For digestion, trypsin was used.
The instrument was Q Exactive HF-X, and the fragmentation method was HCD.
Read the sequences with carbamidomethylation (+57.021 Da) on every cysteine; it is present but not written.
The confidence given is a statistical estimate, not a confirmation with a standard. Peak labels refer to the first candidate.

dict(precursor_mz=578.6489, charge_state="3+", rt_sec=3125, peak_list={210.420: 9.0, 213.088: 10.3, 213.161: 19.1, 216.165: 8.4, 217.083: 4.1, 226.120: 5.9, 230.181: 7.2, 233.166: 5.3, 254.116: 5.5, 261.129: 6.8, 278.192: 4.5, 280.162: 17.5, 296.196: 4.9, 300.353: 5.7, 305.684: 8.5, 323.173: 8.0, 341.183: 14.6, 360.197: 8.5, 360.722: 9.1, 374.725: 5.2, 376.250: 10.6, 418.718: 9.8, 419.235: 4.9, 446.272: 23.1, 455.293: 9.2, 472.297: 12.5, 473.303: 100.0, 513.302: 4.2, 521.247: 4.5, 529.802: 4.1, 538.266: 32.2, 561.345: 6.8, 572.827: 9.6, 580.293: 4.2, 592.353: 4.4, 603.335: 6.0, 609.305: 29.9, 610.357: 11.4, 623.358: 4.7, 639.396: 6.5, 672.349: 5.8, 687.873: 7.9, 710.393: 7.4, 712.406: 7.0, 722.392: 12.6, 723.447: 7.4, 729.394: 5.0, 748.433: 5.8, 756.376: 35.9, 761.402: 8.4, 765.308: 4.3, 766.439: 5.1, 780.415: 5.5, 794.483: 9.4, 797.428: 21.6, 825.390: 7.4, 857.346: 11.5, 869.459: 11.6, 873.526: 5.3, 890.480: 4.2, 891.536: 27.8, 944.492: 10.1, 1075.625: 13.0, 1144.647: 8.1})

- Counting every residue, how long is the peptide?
  Length: 15 residues.

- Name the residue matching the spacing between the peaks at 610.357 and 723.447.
  Measured gap 113.090 versus residue mass 113.084: a match to leucine or isoleucine (L/I).

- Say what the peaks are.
  b_2 at 213.161; internal PQ at 226.120; internal LM(ox) at 261.129; internal M(ox)K(+4) at 280.162; b_3-64 at 296.196; y_5^2 at 305.684; internal PPQ at 323.173; b_3 at 360.197; y_3 at 376.250; y_8^2 at 446.272; y_4-18 at 455.293; y_4 at 473.303; y_10-17^2 at 529.802; b_5-98 at 561.345; y_11-98^2 at 572.827; y_5 at 610.357; y_12^2 at 687.873; y_13-98^2 at 712.406; y_6 at 723.447; y_13-64^2 at 729.394; b_6 at 756.376; y_13^2 at 761.402; y_7 at 794.483; b_7-18 at 825.390; y_8 at 891.536; y_10 at 1075.625; y_11-98 at 1144.647

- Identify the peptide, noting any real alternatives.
  VLM(ox)K(+4)S(ph)PSPALHPPQK(+4) (0.98)

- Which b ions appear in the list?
  b2, b3 and b6.

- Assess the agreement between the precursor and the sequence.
  The error is +3.6 ppm relative to the theoretical m/z of 578.6468.

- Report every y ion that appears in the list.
  y3, y4, y5, y6, y7, y8, y10, y12 and y13.

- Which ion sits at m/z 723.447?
  The identity of the m/z 723.447 peak is y_6: the last 6 residues (LHPPQK), charge 1+.